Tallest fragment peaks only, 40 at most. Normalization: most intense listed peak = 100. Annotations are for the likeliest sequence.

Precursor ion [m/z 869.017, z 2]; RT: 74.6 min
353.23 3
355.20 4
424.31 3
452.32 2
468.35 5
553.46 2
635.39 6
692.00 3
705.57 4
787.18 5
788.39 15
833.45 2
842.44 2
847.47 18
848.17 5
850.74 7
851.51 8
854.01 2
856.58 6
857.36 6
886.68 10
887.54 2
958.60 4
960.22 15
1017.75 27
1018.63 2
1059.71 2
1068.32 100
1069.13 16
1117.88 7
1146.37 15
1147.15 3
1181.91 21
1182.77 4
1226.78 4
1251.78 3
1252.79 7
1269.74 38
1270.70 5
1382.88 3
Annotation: y12 (1269.74), y12-NH3 (1252.79), b11-NH3 (1117.88), y12++ (635.39), y12 isotope (1270.70), b5 (468.35), y9 (958.60), b4 (355.20), y13++ (692.00), y12-H2O (1251.78), y13 (1382.88)
Likeliest peptide: IVAALPTINKLIADGGK[+43.0058]
Match probability: 35%
Measured neutral mass: 1736.019 Da

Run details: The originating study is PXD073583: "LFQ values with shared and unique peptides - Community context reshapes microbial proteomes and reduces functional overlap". Conditions of this sample: medium: YCFA medium. Digested with trypsin. How were the ions fragmented? By CID. Low-resolution MS/MS; allow 0.5 m/z on fragment masses.